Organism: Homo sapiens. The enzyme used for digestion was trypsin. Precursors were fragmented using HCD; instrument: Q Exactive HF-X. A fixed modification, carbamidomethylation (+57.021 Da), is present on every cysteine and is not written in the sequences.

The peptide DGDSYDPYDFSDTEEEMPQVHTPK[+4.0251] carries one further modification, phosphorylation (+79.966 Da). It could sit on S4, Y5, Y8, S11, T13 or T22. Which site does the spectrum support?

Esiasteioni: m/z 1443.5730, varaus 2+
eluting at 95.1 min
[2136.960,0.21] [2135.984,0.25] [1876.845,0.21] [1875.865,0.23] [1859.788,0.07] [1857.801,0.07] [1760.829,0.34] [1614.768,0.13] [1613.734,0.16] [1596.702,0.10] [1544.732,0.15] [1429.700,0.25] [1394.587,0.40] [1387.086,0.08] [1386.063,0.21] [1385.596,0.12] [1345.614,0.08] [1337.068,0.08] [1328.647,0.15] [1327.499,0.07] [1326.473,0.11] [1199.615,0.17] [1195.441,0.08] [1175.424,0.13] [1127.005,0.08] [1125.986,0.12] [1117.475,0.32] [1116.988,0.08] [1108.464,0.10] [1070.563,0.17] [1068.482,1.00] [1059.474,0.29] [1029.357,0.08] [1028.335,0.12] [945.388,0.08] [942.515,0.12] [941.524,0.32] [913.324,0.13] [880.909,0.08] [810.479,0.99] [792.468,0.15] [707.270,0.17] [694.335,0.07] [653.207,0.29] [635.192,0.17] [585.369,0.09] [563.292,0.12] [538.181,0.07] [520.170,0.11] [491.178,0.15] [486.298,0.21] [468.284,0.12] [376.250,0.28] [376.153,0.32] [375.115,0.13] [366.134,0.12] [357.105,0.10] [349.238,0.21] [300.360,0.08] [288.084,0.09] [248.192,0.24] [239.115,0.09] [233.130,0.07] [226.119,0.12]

Checked against y12 at 1429.700 and y13 at 1544.732: S11 fits, no fit for T13. Supporting ion data: b8 at 913.324 and b10 at 1175.424. Fit: S11, not Y8. Putting the modification on S11 matches b6 at 653.207, y18 2+ at 1117.475 and b10 at 1175.424; putting it on Y5 does not. Modified at S11: DGDSYDPYDFS[+79.9663]DTEEEMPQVHTPK[+4.0251].

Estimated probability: 99%
Peaks accounted for: 248.192 -> y2, 349.238 -> y3, 486.298 -> y4, 585.369 -> y5, 810.479 -> y7, 941.524 -> y8, 1070.563 -> y9, 1199.615 -> y10, 1328.647 -> y11, 1429.700 -> y12, 1544.732 -> y13, 1117.475 -> y18 2+, 1386.063 -> y23 2+, 288.084 -> b3, 375.115 -> b4, 538.181 -> b5, 653.207 -> b6, 913.324 -> b8, 1175.424 -> b10, 468.284 -> y4-H2O, 792.468 -> y7-H2O, 1613.734 -> y14-H3PO4, 1760.829 -> y15-H3PO4, 880.909 -> y15-H3PO4 2+, 1875.865 -> y16-H3PO4, 2135.984 -> y18-H3PO4, 1068.482 -> y18-H3PO4 2+, 1108.464 -> y18-H2O 2+, 1125.986 -> y19-H3PO4 2+, 1337.068 -> y23-H3PO4 2+, 357.105 -> b4-H2O, 520.170 -> b5-H2O, 635.192 -> b6-H2O, 1394.587 -> parent-H3PO4 2+, 226.119 -> int. PQ, 239.115 -> int. HT, 366.134 -> int. DSY, 376.153 -> int. YDP, 491.178 -> int. DPYD, 563.292 -> int. PQVHT